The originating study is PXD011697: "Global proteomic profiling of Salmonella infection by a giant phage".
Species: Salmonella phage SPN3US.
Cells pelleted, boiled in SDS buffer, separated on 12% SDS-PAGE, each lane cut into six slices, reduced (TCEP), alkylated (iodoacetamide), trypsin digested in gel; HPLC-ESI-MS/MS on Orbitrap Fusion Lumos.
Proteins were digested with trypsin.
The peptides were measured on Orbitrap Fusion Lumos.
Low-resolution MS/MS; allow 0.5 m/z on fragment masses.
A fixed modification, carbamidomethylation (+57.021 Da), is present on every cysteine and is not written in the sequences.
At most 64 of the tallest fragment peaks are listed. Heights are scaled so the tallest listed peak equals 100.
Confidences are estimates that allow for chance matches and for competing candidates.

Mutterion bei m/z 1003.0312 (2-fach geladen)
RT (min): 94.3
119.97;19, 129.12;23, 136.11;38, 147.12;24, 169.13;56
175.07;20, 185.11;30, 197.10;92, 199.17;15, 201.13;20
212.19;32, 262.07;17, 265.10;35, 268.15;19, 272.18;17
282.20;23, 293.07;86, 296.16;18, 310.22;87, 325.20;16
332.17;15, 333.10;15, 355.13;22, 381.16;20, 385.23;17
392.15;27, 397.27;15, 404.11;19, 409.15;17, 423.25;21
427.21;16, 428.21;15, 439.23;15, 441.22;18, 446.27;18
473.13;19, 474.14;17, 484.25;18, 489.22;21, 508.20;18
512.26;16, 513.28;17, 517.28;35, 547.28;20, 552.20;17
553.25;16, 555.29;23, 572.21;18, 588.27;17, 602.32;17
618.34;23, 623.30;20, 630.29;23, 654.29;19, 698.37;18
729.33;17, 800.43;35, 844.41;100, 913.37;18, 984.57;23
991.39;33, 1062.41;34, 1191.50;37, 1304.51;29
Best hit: YEVPVIIEAFPETLAGEK
Confidence: 99%
Modifications: none
Molecular formula: C94H145N19O29
Intensity explained: 35%
Backbone bonds with an ion: 14 of 17
Observed mass: 2004.048 Da
Order taken from the database: Y1-E2, P11-E12, G16-E17
Peak assignments:
147.12 y1
333.10 y3
404.11 y4
517.28 y5
618.34 y6
844.41 y8
991.39 y9
1062.41 y10
1191.50 y11
1304.51 y12
293.07 b2
392.15 b3
489.22 b4
588.27 b5
129.12 y1-H2O
729.33 y7-H2O
265.10 a2
119.97 F immonium